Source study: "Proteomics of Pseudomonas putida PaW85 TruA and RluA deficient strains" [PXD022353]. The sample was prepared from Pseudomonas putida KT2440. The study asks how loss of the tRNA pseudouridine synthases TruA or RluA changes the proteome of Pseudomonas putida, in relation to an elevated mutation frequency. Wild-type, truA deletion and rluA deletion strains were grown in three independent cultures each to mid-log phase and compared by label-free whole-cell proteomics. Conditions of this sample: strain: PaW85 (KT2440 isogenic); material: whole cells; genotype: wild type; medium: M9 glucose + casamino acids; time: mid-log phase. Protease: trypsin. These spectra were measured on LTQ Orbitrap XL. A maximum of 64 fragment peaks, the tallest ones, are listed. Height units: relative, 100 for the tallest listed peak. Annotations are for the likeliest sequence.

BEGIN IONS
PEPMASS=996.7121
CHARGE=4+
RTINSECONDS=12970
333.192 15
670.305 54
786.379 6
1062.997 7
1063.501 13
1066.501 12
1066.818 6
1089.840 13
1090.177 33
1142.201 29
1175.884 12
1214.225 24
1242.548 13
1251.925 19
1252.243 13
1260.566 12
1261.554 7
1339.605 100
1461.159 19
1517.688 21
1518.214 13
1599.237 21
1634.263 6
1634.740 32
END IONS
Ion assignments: 333.19 y_2, 1242.55 y_9, 1339.61 y_10, 670.31 y_10²⁺, 1063.00 y_17²⁺, 1260.57 y_20²⁺, 1634.26 y_27²⁺, 1089.84 y_27³⁺, 1063.50 b_28³⁺, 1090.18 y_27³⁺+i
Candidate peptides:
1) AC[Carbamidomethyl]IDTGVAYLDTAIHEEPGKIC[Carbamidomethyl]ETPPWYGNYEWK	60%
2) another sequence or form	40%